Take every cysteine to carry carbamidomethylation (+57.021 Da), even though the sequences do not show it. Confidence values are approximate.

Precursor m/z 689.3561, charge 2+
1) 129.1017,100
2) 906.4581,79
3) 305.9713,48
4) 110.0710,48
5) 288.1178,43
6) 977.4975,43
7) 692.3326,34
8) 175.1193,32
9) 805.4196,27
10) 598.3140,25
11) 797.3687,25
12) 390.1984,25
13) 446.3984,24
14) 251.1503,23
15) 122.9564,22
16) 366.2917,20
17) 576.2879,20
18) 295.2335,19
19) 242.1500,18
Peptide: ADTIATIEKEMR [secure]
Molecular formula: C57H100N16O21S | Calculated mass: 1376.6970 Da | Mass error: +0.5 ppm | Bonds covered: 6 of 11 | Measured neutral mass: 1376.698 Da | Residues the ladder does not order: A1-T3, E8-M11
Fragment ions:
175.1193 y1+
288.1178 b3+
692.3326 y5+
805.4196 y6+
906.4581 y7+
977.4975 y8+

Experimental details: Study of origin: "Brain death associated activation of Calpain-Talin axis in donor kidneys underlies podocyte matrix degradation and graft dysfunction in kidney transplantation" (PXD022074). Sample from Homo sapiens. Conditions of this sample: run type: fraction series; material: kidney cortex biopsy, pooled; fraction: gel slice 07. Peptides were produced with trypsin as the protease. The peptides were measured on Q Exactive HF.